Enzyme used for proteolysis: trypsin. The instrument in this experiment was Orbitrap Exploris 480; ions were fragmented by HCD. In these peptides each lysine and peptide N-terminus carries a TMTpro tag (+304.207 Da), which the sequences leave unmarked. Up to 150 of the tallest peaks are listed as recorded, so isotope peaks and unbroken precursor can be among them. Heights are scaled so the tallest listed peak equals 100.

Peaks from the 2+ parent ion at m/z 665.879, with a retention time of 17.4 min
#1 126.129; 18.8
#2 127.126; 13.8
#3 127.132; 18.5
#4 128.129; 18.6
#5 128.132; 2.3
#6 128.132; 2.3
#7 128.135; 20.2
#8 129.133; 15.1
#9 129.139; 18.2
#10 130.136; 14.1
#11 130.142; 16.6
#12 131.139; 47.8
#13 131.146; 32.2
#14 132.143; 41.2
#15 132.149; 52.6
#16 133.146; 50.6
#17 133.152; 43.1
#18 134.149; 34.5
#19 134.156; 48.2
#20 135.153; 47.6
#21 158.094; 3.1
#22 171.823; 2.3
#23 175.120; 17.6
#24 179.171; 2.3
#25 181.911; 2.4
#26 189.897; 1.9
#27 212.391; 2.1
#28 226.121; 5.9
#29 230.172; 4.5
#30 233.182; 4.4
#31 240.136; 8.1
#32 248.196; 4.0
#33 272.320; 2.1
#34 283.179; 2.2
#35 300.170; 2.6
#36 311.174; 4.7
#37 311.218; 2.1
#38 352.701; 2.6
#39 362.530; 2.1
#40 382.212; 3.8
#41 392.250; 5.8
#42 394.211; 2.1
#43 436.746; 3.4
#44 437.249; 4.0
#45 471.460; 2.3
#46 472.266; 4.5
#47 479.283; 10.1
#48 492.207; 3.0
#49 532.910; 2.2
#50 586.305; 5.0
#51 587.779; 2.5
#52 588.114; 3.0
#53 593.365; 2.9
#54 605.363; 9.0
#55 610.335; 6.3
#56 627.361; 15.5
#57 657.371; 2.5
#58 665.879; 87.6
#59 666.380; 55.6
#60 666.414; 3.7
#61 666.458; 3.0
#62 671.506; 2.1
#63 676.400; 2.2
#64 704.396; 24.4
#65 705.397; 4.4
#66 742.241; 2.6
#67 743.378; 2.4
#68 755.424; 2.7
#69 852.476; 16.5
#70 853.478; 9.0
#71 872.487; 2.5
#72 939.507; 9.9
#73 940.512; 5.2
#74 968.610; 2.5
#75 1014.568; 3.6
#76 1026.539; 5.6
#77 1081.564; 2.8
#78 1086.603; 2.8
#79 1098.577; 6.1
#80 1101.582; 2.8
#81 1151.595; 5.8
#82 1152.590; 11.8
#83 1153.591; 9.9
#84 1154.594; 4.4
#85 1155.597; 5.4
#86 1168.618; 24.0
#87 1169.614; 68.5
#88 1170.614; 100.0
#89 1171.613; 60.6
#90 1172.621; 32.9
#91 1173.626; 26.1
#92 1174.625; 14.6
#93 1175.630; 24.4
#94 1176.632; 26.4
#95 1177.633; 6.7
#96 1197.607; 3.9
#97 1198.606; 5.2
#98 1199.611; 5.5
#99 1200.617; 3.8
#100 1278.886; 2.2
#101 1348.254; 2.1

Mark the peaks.
y1 +R: 175.120
y7: 627.361
y8 +Q: 755.424
y9 +P: 852.476
y10 +S: 939.507
b1 +S: 392.250
b2 +S: 479.283
b4 +PQ: 704.396
b6 +PA: 872.487
b8 +AA: 1014.568
y1-NH3: 158.094
y3-NH3: 300.170
y7-NH3: 610.335
a4: 676.400
p-NH3^2+: 657.371
p^2+: 665.879
PAA internal: 240.136
PAAA internal: 311.174
PAAAA internal: 382.212
PQPA internal: 394.211
reporter: 126.129
reporter: 127.126
reporter: 127.132
reporter: 128.129
reporter: 128.132
reporter: 128.132
reporter: 128.135
reporter: 129.133
reporter: 129.139
reporter: 130.136
reporter: 130.142
reporter: 131.139
reporter: 131.146
reporter: 132.143
reporter: 132.149
reporter: 133.146
reporter: 133.152
reporter: 134.149
reporter: 134.156
reporter: 135.153
p^2+ M+1: 666.380
b4 M+1: 705.397
y9 M+1: 853.478
y10 M+1: 940.512

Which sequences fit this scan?
- SSPQPAAAAAR (99%)

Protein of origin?
RIKEN cDNA B630019K06 gene (B630019K06Rik, Q7TNS5), residues 41 to 51.

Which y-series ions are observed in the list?
y1, y7, y8, y9 and y10.